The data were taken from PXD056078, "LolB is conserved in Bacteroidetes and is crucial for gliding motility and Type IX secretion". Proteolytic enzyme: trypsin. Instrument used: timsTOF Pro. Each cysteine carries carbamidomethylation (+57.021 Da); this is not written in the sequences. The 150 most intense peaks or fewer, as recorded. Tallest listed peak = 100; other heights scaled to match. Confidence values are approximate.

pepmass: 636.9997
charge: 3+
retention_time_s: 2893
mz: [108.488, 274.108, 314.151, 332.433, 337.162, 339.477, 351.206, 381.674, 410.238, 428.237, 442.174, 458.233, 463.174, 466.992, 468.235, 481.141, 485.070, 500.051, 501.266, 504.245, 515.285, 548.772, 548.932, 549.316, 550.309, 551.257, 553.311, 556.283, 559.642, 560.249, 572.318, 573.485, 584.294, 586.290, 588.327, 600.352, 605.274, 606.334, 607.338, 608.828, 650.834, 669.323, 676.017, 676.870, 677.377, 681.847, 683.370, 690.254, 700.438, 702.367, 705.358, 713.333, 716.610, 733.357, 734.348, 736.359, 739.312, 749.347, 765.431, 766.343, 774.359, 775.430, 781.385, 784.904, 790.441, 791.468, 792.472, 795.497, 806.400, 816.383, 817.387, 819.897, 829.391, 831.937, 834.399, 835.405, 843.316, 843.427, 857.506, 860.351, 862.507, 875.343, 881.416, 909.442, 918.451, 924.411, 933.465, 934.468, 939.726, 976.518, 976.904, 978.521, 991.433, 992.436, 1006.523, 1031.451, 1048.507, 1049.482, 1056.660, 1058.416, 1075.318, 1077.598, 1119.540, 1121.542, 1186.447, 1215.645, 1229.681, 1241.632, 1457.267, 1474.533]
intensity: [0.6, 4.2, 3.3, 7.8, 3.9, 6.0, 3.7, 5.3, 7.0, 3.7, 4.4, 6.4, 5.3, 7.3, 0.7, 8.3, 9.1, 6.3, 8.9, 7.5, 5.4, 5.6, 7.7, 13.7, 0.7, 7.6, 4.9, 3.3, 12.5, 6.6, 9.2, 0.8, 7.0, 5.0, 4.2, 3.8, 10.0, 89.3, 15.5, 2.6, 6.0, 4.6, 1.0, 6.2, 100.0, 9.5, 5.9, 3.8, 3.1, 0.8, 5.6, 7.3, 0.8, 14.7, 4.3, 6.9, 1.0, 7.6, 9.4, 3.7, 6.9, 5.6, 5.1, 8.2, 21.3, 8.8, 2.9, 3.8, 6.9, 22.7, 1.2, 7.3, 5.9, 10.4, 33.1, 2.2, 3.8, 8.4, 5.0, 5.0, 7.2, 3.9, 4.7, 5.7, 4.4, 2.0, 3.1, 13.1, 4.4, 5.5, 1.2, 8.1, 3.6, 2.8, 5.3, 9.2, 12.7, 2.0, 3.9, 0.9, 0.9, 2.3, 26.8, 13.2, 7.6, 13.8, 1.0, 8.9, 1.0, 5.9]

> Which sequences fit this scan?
{"KLNDDFTVDALAGFNIR": 0.99}

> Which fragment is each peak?
y4 at 549.316 | y5 +G at 606.334 | y6 +A at 677.377 | y9 +DAL at 976.518 | b5 at 586.290 | b6 +F at 733.357 | b7 +T at 834.399 | b8 +V at 933.465 | b9 +D at 1048.507 | b10 +A at 1119.540 | b7-H2O at 816.383 | b8-H2O++ at 458.233 | b9-NH3 at 1031.451 | b10-H2O++ at 551.257 | a6 at 705.358 | y5 M+1 at 607.338 | b7-H2O M+1 at 817.387 | b7 M+1 at 835.405

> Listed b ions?
b5, b6, b7, b8, b9 and b10.

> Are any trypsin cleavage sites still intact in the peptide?
The peptide has 1, after K1.

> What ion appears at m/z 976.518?
The signal at m/z 976.518 is annotated y9: the last 9 residues (DALAGFNIR), charge 1+.

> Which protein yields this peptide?
TonB-linked outer membrane protein, SusC/RagA family (SAMN05444388_11434, A0A1M5UKU0), residues 538 to 554.